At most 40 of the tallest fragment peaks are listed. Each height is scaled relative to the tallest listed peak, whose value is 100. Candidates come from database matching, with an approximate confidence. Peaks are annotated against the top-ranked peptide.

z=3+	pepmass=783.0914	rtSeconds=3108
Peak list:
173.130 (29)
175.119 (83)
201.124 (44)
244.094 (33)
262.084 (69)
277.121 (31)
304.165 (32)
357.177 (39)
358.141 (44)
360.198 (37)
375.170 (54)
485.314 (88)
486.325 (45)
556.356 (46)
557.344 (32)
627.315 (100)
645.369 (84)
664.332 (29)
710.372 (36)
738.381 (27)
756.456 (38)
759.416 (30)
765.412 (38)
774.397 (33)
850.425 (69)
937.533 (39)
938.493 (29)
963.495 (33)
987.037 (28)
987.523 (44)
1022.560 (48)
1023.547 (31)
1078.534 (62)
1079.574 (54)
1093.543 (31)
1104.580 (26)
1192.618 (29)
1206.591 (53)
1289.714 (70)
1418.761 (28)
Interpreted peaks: {"y1": 175.119, "y2": 304.165, "y5": 627.315, "y9": 1022.560, "y10": 1079.574, "y12": 1289.714, "y12 2+": 645.369, "y13": 1418.761, "y14 2+": 759.416, "y18 2+": 987.037, "b2": 262.084, "b3": 375.170, "y6-NH3": 738.381, "b20-NH3 2+": 1078.534, "int DQ": 244.094, "int DQL": 357.177}
Call: (+57.02)-M(+15.99)GLVDQLVEPLGPGLKPPEER
Chance of being right: 70%
Neutral mass: 2346.252 Da

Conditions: Species: Homo sapiens. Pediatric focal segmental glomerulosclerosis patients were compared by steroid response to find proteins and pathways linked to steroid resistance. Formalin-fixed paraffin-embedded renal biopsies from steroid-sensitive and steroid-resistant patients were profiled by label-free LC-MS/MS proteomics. Conditions of this sample: material: kidney biopsy, formalin-fixed paraffin-embedded; clinical group: focal segmental glomerulosclerosis (children). Proteins were proteolysed with trypsin. Note that the data were acquired on Q Exactive HF with HCD fragmentation.